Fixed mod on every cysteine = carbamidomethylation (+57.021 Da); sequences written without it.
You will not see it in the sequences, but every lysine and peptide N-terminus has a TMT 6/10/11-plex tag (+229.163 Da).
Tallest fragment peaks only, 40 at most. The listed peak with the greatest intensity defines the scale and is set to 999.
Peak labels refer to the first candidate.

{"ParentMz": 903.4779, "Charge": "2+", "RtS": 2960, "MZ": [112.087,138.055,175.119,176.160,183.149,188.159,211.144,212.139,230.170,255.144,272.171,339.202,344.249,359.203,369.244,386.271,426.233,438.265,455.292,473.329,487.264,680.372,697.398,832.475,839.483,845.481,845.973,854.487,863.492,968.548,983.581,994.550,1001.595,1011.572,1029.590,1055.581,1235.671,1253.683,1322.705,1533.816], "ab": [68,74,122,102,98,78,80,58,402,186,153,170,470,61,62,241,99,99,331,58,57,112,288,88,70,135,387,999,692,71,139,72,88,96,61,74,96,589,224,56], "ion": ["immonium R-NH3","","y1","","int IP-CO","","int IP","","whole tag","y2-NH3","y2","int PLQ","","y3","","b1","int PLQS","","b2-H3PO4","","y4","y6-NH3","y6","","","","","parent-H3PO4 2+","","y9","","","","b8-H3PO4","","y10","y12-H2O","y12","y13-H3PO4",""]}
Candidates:
1. RS[Phospho]PTSSAIPLQSPR - 0.99
Formula: C71[13C]4H130N22[15N]O26P
Explained intensity: 62%
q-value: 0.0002
Order not fixed by the main ion series: P3-T4, S6-I8, P9-L10

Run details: Species of origin: Homo sapiens. Sample conditions: material: biliary tract cancer cells; strain: KKU-213; time: 30 min; extract: Fe(III)-IMAC phosphopeptide enrichment. Digestion of the proteins employed trypsin. Measurements were performed with Q Exactive as the instrument.